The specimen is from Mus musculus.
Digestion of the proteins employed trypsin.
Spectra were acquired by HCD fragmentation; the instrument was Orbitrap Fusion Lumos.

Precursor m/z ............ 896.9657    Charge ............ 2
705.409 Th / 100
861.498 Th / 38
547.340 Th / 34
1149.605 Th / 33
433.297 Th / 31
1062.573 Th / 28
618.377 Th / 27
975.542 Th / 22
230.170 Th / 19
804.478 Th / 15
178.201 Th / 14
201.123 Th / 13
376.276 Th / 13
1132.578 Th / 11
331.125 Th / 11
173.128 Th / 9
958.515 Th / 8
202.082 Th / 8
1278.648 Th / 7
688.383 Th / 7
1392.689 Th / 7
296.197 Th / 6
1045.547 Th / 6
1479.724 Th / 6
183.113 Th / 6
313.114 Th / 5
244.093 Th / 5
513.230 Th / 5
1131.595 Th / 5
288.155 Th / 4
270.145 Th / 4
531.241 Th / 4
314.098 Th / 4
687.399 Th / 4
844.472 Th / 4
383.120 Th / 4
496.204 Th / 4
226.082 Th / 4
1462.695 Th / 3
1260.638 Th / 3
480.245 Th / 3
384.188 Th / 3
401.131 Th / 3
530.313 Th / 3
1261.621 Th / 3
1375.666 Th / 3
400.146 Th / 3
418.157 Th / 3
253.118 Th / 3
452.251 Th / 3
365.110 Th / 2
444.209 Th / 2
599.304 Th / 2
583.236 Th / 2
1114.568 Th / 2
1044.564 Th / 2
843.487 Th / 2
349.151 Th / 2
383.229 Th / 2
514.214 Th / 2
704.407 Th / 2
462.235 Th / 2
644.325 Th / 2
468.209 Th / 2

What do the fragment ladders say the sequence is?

At charge 2+, a precursor m/z of 896.9657 gives a neutral mass of 1791.917 Da.

Start at 19.018 (water plus a proton) and follow the y series from the C-terminus:
y1 376.276: +357.258 = K(+229.16)
y2 433.297: +57.021 = G
y3 547.340: +114.043 = N
y4 618.377: +71.037 = A
y5 705.409: +87.032 = S
y6 804.478: +99.069 = V
y7 861.498: +57.020 = G
y8 975.542: +114.044 = N
y9 1062.573: +87.031 = S
y10 1149.605: +87.032 = S
y11 1278.648: +129.043 = E
y12 1392.689: +114.041 = N
y13 1479.724: +87.035 = S
Mass difference, last y ion to MH+: 313.20 = unidentified residues

b series, read from the N-terminus, beginning at a proton (1.007):
b2 201.123: +200.116 = a mass that would fit L/I + S, or T + V
b? 644.325: +443.202 = unidentified residues

Given the precursor mass, the b ion at 201.123 and the y ion at 1479.724 break bonds that are 113.08 apart: L/I

Result: (200.116 Da)LSNESSNGVSANGK(tmt), incomplete where a mass is shown. L stands for leucine or isoleucine, which have the same mass.

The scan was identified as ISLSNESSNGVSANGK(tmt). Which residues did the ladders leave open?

IS weighs 200.116, for the gap of 200.116.
Calculated mass 1791.917 Da; observed 1791.917 Da.

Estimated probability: 99%
Fragment annotation:
ion	m/z
y5	705.409
y7	861.498
y3	547.340
y10	1149.605
y2	433.297
y9	1062.573
y4	618.377
y8	975.542
whole tag	230.170
y6	804.478
b2	201.123
y1	376.276
y10-NH3	1132.578
internal SNE	331.125
a2	173.128
y8-NH3	958.515
internal SN	202.082
y11	1278.648
y5-NH3	688.383
y12	1392.689
b3-H2O	296.197
y9-NH3	1045.547
y13	1479.724
b2-H2O	183.113
internal SNE-H2O	313.114
internal NE	244.093
y10-H2O	1131.595
internal SLS	288.155
internal SLS-H2O	270.145
y5-H2O	687.399
y7-NH3	844.472
internal NE-H2O	226.082
y13-NH3	1462.695
y11-H2O	1260.638
y3-NH3	530.313
y11-NH3	1261.621
y12-NH3	1375.666
internal SNES	418.157
internal LSNE	444.209
y9-H2O	1044.564
y7-H2O	843.487
b4-H2O	383.229
b6	644.325